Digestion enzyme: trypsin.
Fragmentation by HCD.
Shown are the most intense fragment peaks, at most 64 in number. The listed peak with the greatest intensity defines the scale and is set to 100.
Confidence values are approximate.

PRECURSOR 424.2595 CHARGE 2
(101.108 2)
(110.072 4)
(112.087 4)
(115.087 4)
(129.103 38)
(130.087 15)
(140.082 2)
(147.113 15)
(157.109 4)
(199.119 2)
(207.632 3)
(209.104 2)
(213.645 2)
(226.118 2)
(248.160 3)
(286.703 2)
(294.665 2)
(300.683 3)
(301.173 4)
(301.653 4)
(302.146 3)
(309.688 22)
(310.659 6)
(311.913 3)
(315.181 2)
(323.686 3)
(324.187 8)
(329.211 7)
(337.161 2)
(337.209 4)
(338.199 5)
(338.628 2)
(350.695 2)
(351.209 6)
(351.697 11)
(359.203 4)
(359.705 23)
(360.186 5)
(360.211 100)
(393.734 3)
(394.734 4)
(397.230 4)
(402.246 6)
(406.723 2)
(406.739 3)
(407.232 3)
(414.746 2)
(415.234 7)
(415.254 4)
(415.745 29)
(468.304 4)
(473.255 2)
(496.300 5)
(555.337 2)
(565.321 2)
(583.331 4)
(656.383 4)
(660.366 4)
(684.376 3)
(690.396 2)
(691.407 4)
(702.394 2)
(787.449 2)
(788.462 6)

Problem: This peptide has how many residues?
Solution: Number of residues: 7.

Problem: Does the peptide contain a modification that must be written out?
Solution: None to report.

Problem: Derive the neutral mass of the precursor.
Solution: 846.504 Da, the result of (m/z minus 1.00728) times 2.

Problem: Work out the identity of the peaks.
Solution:
101.108: Imm-K
112.087: Imm-R-NH3
129.103: y1-H2O
130.087: y1-NH3
147.113: y1
248.160: y2
300.683: b5++
351.209: b6++
397.230: b3-NH3
415.254: prec-H2O++
415.745: prec-NH3++
496.300: b4-NH3
583.331: b5-NH3
684.376: b6-NH3
691.407: y6

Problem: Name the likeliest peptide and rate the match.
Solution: RTRVSTK
Probability: 0.90

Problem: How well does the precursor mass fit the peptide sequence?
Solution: m/z calculated: 424.2591. Resulting error: +1.1 ppm.

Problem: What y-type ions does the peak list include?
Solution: y1, y2 and y6.

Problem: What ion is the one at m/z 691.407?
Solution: The peak at m/z 691.407 is assigned to y6, which represents the last 6 residues (TRVSTK), charge 1+.

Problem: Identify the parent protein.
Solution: NADH dehydrogenase [ubiquinone] iron-sulfur protein 4, mitochondrial (Ndufs4, Q9CXZ1), residues 169 to 175.